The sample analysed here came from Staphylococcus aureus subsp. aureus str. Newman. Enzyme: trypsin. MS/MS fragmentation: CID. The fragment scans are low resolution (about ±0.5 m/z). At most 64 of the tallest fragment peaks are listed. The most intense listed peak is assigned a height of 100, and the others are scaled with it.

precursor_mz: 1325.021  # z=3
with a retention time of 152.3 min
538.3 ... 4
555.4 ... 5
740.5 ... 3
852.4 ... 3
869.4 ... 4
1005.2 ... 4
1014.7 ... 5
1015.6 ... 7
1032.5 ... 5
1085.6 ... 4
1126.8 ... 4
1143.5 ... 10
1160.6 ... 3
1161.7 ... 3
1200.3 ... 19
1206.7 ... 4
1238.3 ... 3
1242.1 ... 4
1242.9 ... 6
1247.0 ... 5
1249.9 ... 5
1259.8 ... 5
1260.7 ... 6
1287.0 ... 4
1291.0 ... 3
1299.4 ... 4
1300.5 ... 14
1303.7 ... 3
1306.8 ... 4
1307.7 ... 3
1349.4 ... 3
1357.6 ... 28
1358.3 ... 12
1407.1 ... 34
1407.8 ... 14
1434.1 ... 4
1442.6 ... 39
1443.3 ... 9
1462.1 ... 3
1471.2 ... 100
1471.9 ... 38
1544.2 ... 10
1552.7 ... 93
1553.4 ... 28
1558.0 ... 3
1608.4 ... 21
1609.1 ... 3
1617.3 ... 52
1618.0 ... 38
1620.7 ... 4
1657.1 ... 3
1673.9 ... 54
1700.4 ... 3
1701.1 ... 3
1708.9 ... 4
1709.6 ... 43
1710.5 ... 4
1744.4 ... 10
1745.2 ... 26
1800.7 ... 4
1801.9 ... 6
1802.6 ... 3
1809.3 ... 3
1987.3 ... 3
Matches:
- ENIQAALEYGAVDTVIDAIDTIVTSKDDQTIDAIPVR (near certain, 99%)
Elemental formula: C172H282N44O63
Monoisotopic mass: 3972.0215 Da
Explained intensity: 65%
Neutral mass: 3972.041 Da
Residues the ladder does not order: E1-A5, T14-V15, I16-D32, A33-I34, P35-R37
Interpreted peaks:
538.3 ... 4 <n/a>
555.4 ... 5 <y5>
740.5 ... 3 <b7>
852.4 ... 3 <b8-NH3>
869.4 ... 4 <b8>
1005.2 ... 4 <n/a>
1014.7 ... 5 <n/a>
1015.6 ... 7 <b9-NH3>
1032.5 ... 5 <b9>
1085.6 ... 4 <n/a>
1126.8 ... 4 <n/a>
1143.5 ... 10 <y21^2 or b11-NH3>
1160.6 ... 3 <b11>
1161.7 ... 3 <b11 M+1>
1200.3 ... 19 <y22^2>
1206.7 ... 4 <n/a>
1238.3 ... 3 <n/a>
1242.1 ... 4 <n/a>
1242.9 ... 6 <n/a>
1247.0 ... 5 <n/a>
1249.9 ... 5 <n/a>
1259.8 ... 5 <b12>
1260.7 ... 6 <n/a>
1287.0 ... 4 <n/a>
1291.0 ... 3 <n/a>
1299.4 ... 4 <n/a>
1300.5 ... 14 <y24^2>
1303.7 ... 3 <n/a>
1306.8 ... 4 <n/a>
1307.7 ... 3 <n/a>
1349.4 ... 3 <n/a>
1357.6 ... 28 <n/a>
1358.3 ... 12 <n/a>
1407.1 ... 34 <y26^2>
1407.8 ... 14 <n/a>
1434.1 ... 4 <n/a>
1442.6 ... 39 <y27^2>
1443.3 ... 9 <n/a>
1462.1 ... 3 <n/a>
1471.2 ... 100 <y28^2>
1471.9 ... 38 <n/a>
1544.2 ... 10 <y29-H2O^2 or y29-NH3^2>
1552.7 ... 93 <y29^2>
1553.4 ... 28 <n/a>
1558.0 ... 3 <n/a>
1608.4 ... 21 <y30-H2O^2>
1609.1 ... 3 <n/a>
1617.3 ... 52 <y30^2>
1618.0 ... 38 <n/a>
1620.7 ... 4 <n/a>
1657.1 ... 3 <n/a>
1673.9 ... 54 <y31^2>
1700.4 ... 3 <y32-H2O^2>
1701.1 ... 3 <n/a>
1708.9 ... 4 <n/a>
1709.6 ... 43 <y32^2>
1710.5 ... 4 <n/a>
1744.4 ... 10 <n/a>
1745.2 ... 26 <y33^2 or b33^2>
1800.7 ... 4 <n/a>
1801.9 ... 6 <b34^2>
1802.6 ... 3 <n/a>
1809.3 ... 3 <n/a>
1987.3 ... 3 <n/a>